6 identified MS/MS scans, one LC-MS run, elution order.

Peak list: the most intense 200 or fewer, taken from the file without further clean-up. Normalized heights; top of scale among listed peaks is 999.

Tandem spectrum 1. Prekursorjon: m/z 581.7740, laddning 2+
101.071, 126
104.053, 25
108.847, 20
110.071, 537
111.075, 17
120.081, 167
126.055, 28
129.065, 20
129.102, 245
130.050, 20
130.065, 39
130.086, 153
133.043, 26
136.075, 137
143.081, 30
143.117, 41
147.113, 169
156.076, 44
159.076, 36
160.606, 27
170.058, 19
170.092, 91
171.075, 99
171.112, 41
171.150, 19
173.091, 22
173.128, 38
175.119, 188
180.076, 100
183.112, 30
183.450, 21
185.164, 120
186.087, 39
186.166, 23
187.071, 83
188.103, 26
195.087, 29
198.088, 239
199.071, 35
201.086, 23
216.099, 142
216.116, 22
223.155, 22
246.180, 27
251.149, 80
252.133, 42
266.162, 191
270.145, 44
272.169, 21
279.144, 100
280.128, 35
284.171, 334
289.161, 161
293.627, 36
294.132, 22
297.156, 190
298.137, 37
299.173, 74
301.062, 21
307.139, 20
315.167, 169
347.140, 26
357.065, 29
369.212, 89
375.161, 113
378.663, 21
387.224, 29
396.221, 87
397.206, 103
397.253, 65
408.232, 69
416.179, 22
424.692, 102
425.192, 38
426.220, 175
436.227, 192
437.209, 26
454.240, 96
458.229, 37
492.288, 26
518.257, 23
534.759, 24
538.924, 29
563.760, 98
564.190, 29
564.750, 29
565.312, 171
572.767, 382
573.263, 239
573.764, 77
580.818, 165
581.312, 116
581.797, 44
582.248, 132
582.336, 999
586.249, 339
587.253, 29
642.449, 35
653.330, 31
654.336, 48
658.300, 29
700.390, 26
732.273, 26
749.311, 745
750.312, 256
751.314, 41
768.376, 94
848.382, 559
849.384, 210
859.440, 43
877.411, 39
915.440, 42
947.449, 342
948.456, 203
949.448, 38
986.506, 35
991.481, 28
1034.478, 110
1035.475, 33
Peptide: QSVVYC[+57.0215]HGGR, probability 99%
PTMs: carbamidomethylation on C6
Protein: Long-chain-fatty-acid--CoA ligase 6 (ACSL6, Q9UKU0)
Order taken from the database: none
Matched peaks:
- a1, 101.071
- imm. H, 110.071
- imm. H 13C, 111.075
- imm. C(cam), 133.043
- imm. Y, 136.075
- y1, 175.119
- a2, 188.103
- internal-HG, 195.087
- b2-H2O, 198.088
- b2-NH3, 199.071
- b2, 216.099
- y3, 289.161
- y5++, 293.627
- y5++ 13C, 294.132
- b3-H2O, 297.156
- b3-NH3, 298.137
- b3, 315.167
- y6++, 375.161
- b4-H2O, 396.221
- b4-NH3, 397.206
- y7-NH3++, 416.179
- y7++, 424.692
- y7++ 13C, 425.192
- y4, 426.220
- precursor-H2O++, 572.767
- y5, 586.249
- y5 13C, 587.253
- y6, 749.311
- y6 13C, 750.312
- y6 13C2, 751.314
- y7, 848.382
- y7 13C, 849.384
- y8, 947.449
- y8 13C, 948.456
- y9, 1034.478
- y9 13C, 1035.475

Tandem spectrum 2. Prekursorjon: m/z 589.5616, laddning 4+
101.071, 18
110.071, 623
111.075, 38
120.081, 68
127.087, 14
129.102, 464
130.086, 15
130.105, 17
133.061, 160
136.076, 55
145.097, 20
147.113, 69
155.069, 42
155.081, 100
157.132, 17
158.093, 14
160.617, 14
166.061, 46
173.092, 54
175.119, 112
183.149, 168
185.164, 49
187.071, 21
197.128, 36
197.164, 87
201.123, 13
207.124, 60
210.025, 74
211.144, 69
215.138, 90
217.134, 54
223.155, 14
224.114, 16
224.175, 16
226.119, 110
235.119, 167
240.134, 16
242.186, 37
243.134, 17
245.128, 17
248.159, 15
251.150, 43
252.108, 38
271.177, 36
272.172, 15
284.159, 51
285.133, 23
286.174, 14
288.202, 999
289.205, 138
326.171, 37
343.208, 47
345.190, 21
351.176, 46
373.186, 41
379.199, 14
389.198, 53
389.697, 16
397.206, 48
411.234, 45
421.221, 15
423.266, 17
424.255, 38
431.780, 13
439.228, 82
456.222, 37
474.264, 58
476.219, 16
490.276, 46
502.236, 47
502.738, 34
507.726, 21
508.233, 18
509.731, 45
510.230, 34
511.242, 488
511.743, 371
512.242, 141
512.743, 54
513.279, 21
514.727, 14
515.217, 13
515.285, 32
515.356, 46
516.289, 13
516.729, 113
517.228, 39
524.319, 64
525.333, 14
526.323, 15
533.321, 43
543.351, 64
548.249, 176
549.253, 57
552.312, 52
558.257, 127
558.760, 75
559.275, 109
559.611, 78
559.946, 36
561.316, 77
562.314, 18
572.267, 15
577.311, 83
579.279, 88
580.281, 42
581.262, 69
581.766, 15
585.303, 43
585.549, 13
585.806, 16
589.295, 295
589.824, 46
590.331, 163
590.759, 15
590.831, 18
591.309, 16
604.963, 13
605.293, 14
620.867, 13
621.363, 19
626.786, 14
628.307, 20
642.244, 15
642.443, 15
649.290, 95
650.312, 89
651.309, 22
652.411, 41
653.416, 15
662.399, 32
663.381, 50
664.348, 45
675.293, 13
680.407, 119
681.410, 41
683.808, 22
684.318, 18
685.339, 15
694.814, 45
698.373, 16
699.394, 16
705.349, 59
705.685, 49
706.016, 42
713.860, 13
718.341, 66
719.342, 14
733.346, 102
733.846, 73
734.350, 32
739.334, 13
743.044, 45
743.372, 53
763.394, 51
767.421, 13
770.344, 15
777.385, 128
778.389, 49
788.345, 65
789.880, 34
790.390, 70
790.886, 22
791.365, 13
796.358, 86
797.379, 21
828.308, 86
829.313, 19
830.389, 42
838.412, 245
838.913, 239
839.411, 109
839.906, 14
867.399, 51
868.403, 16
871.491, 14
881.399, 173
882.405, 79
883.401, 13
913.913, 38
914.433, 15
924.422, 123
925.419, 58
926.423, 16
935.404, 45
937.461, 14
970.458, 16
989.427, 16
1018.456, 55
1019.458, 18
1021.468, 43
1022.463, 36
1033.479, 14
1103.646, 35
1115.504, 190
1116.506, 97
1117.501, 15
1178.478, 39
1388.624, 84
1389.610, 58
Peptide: KLSTLHPIVNHPHYEDADLR, probability 99%
PTMs: none
Protein: Probable C-mannosyltransferase DPY19L2 (DPY19L2, Q6NUT2)
Order taken from the database: S3-L5, E15-D16, A17-D18
Matched peaks:
- imm. H, 110.071
- imm. H 13C, 111.075
- imm. Y, 136.076
- y1-NH3, 158.093
- y1, 175.119
- b4-NH3++, 207.124
- b2-H2O, 224.175
- b2, 242.186
- y2-NH3, 271.177
- y2, 288.202
- y2 13C, 289.205
- internal-VNH, 351.176
- internal-PIVN, 424.255
- internal-STLH, 439.228
- y4, 474.264
- y8++, 509.731
- y8++ 13C, 510.230
- a5, 515.356
- b5-H2O, 525.333
- b5-NH3, 526.323
- b5, 543.351
- y9++, 558.257
- y9++ 13C, 558.760
- y14+++, 559.275
- y14+++ 13C, 559.611
- y14+++ 13C2, 559.946
- internal-PIVNH, 561.316
- internal-PIVNH 13C, 562.314
- y5-NH3, 572.267
- precursor-NH3++++, 585.303
- precursor-NH3++++ 13C, 585.549
- y15+++, 604.963
- y15+++ 13C, 605.293
- b11++, 620.867
- b11++ 13C, 621.363
- y10++, 626.786
- a6, 652.411
- a6 13C, 653.416
- b6-H2O, 662.399
- b6-NH3, 663.381
- y11-NH3++, 675.293
- b6, 680.407
- b6 13C, 681.410
- y11++, 683.808
- y18+++, 705.349
- y18+++ 13C, 705.685
- y18+++ 13C2, 706.016
- y6, 718.341
- y6 13C, 719.342
- y12++, 733.346
- y12++ 13C, 733.846
- y12++ 13C2, 734.350
- y19+++, 743.044
- y19+++ 13C, 743.372
- y13++, 789.880
- y14++, 838.412
- y14++ 13C, 838.913
- y14++ 13C2, 839.411
- y14++ 13C3, 839.906
- y7, 881.399
- y7 13C, 882.405
- y7 13C2, 883.401
- y8, 1018.456
- y8 13C, 1019.458
- b10, 1103.646
- y9, 1115.504
- y9 13C, 1116.506
- y9 13C2, 1117.501

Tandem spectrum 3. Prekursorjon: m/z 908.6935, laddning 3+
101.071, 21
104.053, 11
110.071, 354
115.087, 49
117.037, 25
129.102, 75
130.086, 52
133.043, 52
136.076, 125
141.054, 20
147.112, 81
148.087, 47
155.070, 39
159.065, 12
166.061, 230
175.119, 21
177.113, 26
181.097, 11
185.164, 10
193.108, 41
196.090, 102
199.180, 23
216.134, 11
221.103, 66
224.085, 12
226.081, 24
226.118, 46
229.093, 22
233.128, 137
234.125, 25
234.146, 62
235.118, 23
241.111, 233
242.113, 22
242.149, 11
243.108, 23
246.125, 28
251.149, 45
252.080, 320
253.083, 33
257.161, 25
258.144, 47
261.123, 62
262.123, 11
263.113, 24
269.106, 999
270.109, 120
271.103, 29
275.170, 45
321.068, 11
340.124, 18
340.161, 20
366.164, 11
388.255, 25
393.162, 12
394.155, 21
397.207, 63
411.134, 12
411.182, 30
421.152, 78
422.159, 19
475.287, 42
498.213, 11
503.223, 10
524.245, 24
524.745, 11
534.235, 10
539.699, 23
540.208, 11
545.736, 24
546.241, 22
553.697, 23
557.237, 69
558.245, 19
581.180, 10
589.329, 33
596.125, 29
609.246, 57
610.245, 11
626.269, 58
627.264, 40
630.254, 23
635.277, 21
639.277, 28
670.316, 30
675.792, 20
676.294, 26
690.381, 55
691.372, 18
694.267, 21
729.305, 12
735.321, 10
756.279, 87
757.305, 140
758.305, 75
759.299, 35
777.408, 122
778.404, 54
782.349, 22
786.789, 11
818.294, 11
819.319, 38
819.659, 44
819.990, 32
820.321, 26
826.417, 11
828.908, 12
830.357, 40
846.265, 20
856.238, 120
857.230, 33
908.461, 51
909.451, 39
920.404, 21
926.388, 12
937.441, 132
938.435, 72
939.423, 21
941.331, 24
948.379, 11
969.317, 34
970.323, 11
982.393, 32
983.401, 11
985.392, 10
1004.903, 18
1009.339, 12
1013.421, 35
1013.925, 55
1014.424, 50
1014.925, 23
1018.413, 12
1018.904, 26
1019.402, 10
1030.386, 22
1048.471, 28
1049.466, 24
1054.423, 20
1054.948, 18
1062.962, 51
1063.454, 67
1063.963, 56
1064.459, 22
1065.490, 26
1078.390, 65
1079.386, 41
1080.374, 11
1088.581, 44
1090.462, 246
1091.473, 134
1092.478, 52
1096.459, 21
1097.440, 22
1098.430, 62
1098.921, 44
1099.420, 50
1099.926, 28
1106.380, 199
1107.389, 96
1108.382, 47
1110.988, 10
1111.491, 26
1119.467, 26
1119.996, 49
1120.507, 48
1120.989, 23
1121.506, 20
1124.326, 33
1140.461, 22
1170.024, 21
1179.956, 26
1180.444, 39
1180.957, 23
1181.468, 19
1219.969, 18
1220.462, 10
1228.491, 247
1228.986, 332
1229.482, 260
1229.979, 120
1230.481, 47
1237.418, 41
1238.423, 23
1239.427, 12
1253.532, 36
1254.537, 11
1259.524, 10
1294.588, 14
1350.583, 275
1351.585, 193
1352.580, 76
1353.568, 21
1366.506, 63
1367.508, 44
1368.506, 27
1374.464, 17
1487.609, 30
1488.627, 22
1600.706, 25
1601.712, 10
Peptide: MHPYC[+57.0215]C[+57.0215]C[+57.0215]DLHPYPYC[+57.0215]LC[+57.0215]YSK, probability 99%
PTMs: carbamidomethylation on C5, carbamidomethylation on C6, carbamidomethylation on C7, carbamidomethylation on C15 and carbamidomethylation on C17
Protein: Outer dense fiber protein 1 (ODF1, Q14990)
Order taken from the database: M1-H2, C6-D8, P13-Y14
Matched peaks:
- imm. M, 104.053
- imm. H, 110.071
- y1-H2O, 129.102
- y1-NH3, 130.086
- imm. C(cam), 133.043
- imm. Y, 136.076
- y1, 147.112
- y2-H2O, 216.134
- internal-PY-CO, 233.128
- y2, 234.146
- internal-HP, 235.118
- a2, 241.111
- a2 13C, 242.113
- internal-LH, 251.149
- internal-PY, 261.123
- b2, 269.106
- b2 13C, 270.109
- internal-C[+57.0215]C[+57.0215], 321.068
- b3, 366.164
- y3, 397.207
- internal-C[+57.0215]YS, 411.134
- internal-PYC[+57.0215], 421.152
- internal-PYC[+57.0215] 13C, 422.159
- internal-PYC[+57.0215]L, 534.235
- y4-NH3, 540.208
- y8++, 545.736
- y8++ 13C, 546.241
- y4, 557.237
- y4 13C, 558.245
- internal-PYC[+57.0215]C[+57.0215], 581.180
- internal-C[+57.0215]C[+57.0215]C[+57.0215]D, 596.125
- y9++, 627.264
- y5, 670.316
- y10++, 675.792
- y10++ 13C, 676.294
- internal-PYC[+57.0215]LC[+57.0215], 694.267
- y11-H2O++, 735.321
- y18+++, 819.319
- y18+++ 13C, 819.659
- y18+++ 13C2, 819.990
- y18+++ 13C3, 820.321
- y6, 830.357
- internal-PYC[+57.0215]C[+57.0215]C[+57.0215]D, 856.238
- y15++, 1018.413
- y8, 1090.462
- y8 13C, 1091.473
- y8 13C2, 1092.478
- y16++, 1098.430
- b8, 1124.326
- y17++, 1179.956
- y18-NH3++, 1219.969
- y18-NH3++ 13C, 1220.462
- y18++, 1228.491
- y18++ 13C, 1228.986
- y18++ 13C2, 1229.482
- y18++ 13C3, 1229.979
- b9, 1237.418
- b9 13C, 1238.423
- b9 13C2, 1239.427
- y9, 1253.532
- y9 13C, 1254.537
- y10, 1350.583
- y10 13C, 1351.585
- y10 13C2, 1352.580
- b10, 1374.464
- y12, 1600.706
- y12 13C, 1601.712

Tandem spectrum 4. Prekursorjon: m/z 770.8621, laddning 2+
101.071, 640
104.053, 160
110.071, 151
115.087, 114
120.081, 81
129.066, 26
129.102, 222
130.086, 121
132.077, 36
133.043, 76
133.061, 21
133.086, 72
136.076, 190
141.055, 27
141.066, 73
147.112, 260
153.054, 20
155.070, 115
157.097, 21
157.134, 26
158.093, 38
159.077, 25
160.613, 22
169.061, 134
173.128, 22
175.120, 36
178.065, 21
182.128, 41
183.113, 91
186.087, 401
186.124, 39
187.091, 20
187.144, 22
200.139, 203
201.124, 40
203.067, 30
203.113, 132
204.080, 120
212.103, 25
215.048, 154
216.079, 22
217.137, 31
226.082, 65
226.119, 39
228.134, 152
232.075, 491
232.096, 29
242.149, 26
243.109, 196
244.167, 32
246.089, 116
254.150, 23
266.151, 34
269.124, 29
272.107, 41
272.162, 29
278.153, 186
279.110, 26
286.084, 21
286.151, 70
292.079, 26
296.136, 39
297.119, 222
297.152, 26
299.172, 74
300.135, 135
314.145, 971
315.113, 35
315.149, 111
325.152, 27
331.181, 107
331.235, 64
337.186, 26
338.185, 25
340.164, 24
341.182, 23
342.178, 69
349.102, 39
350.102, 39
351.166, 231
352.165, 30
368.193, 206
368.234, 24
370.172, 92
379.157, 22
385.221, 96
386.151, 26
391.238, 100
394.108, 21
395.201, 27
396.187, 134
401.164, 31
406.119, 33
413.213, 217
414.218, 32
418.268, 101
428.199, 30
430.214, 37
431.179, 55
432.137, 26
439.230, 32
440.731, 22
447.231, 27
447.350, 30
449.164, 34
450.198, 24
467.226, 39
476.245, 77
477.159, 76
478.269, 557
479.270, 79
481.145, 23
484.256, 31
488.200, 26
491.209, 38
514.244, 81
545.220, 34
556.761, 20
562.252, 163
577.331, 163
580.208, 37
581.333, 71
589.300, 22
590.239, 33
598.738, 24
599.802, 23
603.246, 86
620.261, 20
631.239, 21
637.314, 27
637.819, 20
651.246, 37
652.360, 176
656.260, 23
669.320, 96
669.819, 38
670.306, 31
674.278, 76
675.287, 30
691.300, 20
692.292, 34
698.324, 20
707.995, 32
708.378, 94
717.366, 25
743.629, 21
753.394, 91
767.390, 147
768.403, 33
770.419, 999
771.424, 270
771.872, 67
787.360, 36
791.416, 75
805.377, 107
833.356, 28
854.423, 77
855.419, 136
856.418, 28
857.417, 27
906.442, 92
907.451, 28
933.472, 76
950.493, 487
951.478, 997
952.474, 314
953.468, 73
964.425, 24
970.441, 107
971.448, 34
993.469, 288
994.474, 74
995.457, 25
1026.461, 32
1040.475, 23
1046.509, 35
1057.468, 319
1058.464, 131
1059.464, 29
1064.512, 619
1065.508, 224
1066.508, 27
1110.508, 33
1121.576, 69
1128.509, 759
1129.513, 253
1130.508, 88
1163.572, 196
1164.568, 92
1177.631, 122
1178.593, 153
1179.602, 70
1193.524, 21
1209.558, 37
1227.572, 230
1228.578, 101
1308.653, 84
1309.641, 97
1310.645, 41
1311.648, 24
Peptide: ANQVASDM[+15.9949]MVSLMK, probability 95%
PTMs: oxidation on M8
Protein: A-kinase anchor protein 4 (AKAP4, Q5JQC9)
Order taken from the database: A1-N2
Matched peaks:
- imm. Q, 101.071
- imm. M, 104.053
- y1-H2O, 129.102
- y1-NH3, 130.086
- y1, 147.112
- a2, 158.093
- b2-NH3, 169.061
- b2, 186.087
- b2 13C, 187.091
- y2, 278.153
- a3, 286.151
- b3-H2O, 296.136
- b3-NH3, 297.119
- internal-QVA, 299.172
- b3, 314.145
- b3 13C, 315.149
- internal-NQV, 342.178
- internal-SDM[+15.9949], 350.102
- a4, 385.221
- y3, 391.238
- internal-DM[+15.9949]M, 394.108
- b4-H2O, 395.201
- b4-NH3, 396.187
- b4, 413.213
- b4 13C, 414.218
- b5-NH3, 467.226
- y4, 478.269
- y4 13C, 479.270
- b5, 484.256
- y5, 577.331
- y12-H2O++, 669.320
- y12-H2O++ 13C, 669.819
- y6, 708.378
- y7-CH4SO, 791.416
- y7, 855.419
- y7 13C, 856.418
- y7 13C2, 857.417
- y8-CH4SO, 906.442
- y8-CH4SO 13C, 907.451
- y8, 970.441
- y8 13C, 971.448
- y9-CH4SO, 993.469
- y9-CH4SO 13C, 994.474
- y9, 1057.468
- y9 13C, 1058.464
- y9 13C2, 1059.464
- y10-CH4SO, 1064.512
- y10-CH4SO 13C, 1065.508
- y10-CH4SO 13C2, 1066.508
- y10-H2O, 1110.508
- y10, 1128.509
- y10 13C, 1129.513
- y10 13C2, 1130.508
- y11-CH4SO, 1163.572
- y11-CH4SO 13C, 1164.568
- y11-H2O, 1209.558
- y11, 1227.572
- y11 13C, 1228.578

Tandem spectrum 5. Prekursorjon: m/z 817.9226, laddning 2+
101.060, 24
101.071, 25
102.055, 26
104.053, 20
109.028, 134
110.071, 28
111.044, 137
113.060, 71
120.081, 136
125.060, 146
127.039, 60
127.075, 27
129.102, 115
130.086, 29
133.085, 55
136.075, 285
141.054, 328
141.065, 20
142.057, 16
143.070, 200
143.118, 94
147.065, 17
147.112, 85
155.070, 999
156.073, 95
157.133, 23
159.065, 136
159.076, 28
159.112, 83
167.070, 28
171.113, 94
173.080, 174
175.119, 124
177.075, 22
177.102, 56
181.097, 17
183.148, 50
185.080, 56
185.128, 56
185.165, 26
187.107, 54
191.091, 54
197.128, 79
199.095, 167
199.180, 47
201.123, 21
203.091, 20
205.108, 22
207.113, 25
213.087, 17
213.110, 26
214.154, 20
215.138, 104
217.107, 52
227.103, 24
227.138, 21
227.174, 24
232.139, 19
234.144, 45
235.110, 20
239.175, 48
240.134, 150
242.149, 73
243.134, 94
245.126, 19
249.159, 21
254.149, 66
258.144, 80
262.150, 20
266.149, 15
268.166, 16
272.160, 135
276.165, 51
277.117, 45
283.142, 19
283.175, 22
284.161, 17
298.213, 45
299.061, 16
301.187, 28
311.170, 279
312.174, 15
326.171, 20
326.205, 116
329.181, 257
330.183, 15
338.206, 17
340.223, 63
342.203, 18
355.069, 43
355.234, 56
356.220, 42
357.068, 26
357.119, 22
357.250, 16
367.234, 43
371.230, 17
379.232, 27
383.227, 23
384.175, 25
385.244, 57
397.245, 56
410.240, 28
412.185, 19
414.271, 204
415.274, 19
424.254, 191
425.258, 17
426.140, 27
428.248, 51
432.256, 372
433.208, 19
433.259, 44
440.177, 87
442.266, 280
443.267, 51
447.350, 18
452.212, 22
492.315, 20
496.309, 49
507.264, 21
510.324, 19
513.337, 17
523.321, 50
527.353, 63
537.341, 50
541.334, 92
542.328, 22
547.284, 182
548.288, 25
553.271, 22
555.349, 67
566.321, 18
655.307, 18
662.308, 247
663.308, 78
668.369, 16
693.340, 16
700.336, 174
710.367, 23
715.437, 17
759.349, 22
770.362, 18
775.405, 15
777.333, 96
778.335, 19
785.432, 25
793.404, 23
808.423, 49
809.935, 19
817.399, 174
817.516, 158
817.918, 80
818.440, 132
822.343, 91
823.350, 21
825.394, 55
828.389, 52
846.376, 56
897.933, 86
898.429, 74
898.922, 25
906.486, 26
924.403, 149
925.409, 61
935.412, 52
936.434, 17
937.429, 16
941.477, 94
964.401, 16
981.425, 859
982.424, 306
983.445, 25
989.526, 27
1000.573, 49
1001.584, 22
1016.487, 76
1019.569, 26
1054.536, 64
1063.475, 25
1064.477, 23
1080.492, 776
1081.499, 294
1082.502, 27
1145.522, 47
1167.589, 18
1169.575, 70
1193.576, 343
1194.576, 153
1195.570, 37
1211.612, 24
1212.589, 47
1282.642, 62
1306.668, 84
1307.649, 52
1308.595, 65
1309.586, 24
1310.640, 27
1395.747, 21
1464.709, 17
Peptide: GISALIVGFDDDGISR, probability 99%
PTMs: none
Protein: Proteasome subunit alpha-type 8 (PSMA8, Q8TAA3)
Order taken from the database: G1-I2, G13-I14
Matched peaks:
- imm. F, 120.081
- internal-SA-H2O, 141.065
- a2, 143.118
- internal-AL-CO, 157.133
- internal-SA, 159.076
- b2, 171.113
- y1, 175.119
- internal-AL, 185.128
- internal-LI-CO, 199.180
- internal-IS, 201.123
- internal-LI, 227.174
- b3-H2O, 240.134
- y2-NH3, 245.126
- internal-ISA-H2O, 254.149
- b3, 258.144
- y2, 262.150
- internal-ISA, 272.160
- internal-ALI, 298.213
- a4, 301.187
- b4-H2O, 311.170
- b4-H2O 13C, 312.174
- b4, 329.181
- b4 13C, 330.183
- internal-ISAL, 385.244
- a5, 414.271
- a5 13C, 415.274
- b5-H2O, 424.254
- b5-H2O 13C, 425.258
- y4, 432.256
- y4 13C, 433.259
- b5, 442.266
- b5 13C, 443.267
- a6, 527.353
- b6-H2O, 537.341
- y5, 547.284
- y5 13C, 548.288
- b6, 555.349
- y6, 662.308
- y6 13C, 663.308
- y7, 777.333
- y7 13C, 778.335
- precursor++, 817.918
- y8, 924.403
- y8 13C, 925.409
- y9-NH3, 964.401
- y9, 981.425
- y9 13C, 982.424
- y10-NH3, 1063.475
- y10-NH3 13C, 1064.477
- y10, 1080.492
- y10 13C, 1081.499
- y10 13C2, 1082.502
- y11, 1193.576
- y11 13C, 1194.576
- y11 13C2, 1195.570
- y12, 1306.668

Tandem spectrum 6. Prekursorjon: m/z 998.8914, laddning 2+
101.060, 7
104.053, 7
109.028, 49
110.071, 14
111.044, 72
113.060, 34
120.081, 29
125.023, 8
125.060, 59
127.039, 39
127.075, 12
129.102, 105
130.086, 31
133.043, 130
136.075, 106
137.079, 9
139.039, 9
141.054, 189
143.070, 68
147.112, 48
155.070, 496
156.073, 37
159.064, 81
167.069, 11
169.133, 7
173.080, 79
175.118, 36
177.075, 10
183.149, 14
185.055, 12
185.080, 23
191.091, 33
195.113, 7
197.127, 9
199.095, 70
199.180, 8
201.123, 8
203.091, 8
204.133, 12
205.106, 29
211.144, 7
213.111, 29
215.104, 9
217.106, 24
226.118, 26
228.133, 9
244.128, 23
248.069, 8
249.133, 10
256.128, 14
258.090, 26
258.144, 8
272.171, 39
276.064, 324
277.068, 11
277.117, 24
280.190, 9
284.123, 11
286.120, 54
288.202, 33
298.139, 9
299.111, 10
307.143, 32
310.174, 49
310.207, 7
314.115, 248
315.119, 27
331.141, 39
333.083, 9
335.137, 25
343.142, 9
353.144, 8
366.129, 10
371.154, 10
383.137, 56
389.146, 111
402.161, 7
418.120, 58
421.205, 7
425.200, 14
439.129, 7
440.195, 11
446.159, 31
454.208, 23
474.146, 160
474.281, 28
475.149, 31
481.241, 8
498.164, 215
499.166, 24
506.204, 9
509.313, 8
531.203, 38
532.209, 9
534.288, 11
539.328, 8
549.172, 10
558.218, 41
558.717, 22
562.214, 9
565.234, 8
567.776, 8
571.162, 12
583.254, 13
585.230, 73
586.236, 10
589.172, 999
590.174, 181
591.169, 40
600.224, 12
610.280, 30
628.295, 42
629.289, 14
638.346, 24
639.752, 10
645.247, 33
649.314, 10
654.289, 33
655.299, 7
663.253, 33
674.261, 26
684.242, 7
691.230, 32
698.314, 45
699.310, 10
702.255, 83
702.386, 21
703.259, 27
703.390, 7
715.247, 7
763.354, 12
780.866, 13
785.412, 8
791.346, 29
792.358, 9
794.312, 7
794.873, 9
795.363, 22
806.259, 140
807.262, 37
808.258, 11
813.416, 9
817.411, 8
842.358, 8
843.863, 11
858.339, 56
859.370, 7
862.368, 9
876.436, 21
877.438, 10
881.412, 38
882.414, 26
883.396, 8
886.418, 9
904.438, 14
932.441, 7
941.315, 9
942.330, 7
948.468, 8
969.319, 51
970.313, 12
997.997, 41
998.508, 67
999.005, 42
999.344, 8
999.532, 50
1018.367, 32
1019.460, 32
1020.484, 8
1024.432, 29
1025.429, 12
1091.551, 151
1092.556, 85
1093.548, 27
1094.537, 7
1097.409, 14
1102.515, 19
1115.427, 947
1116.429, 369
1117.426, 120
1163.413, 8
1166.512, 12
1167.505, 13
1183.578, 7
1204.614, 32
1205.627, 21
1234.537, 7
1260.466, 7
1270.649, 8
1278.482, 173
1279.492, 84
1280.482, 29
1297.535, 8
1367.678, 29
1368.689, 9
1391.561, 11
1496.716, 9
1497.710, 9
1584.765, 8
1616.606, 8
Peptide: C[+57.0215]GLC[+57.0215]DLYPC[+57.0215]C[+57.0215]LC[+57.0215]DYK, probability 99%
PTMs: carbamidomethylation on C1, carbamidomethylation on C4, carbamidomethylation on C9, carbamidomethylation on C10 and carbamidomethylation on C12
Protein: Outer dense fiber protein 1 (ODF1, Q14990)
Order taken from the database: C1-L3, C4-D5
Matched peaks:
- y1-H2O, 129.102
- y1-NH3, 130.086
- a1, 133.043
- imm. Y, 136.075
- imm. Y 13C, 137.079
- y1, 147.112
- y2, 310.174
- b3, 331.141
- internal-LC[+57.0215]D, 389.146
- internal-PC[+57.0215]C[+57.0215], 418.120
- y3, 425.200
- internal-C[+57.0215]DY, 439.129
- internal-PC[+57.0215]C[+57.0215]L, 531.203
- internal-PC[+57.0215]C[+57.0215]L 13C, 532.209
- internal-C[+57.0215]LC[+57.0215]D, 549.172
- y8++, 558.218
- y8++ 13C, 558.717
- y4, 585.230
- y4 13C, 586.236
- y9++, 639.752
- internal-PC[+57.0215]C[+57.0215]LC[+57.0215], 691.230
- y5, 698.314
- internal-PC[+57.0215]C[+57.0215]LC[+57.0215]D, 806.259
- internal-PC[+57.0215]C[+57.0215]LC[+57.0215]D 13C, 807.262
- y6, 858.339
- y7, 1018.367
- y8-H2O, 1097.409
- y8, 1115.427
- y8 13C, 1116.429
- y8 13C2, 1117.426
- y9-H2O, 1260.466
- y9, 1278.482
- y9 13C, 1279.492
- y10, 1391.561

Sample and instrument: Source species: Homo sapiens. Sample conditions: material: ejaculated spermatozoa. Tandem mass spectra were obtained by HCD.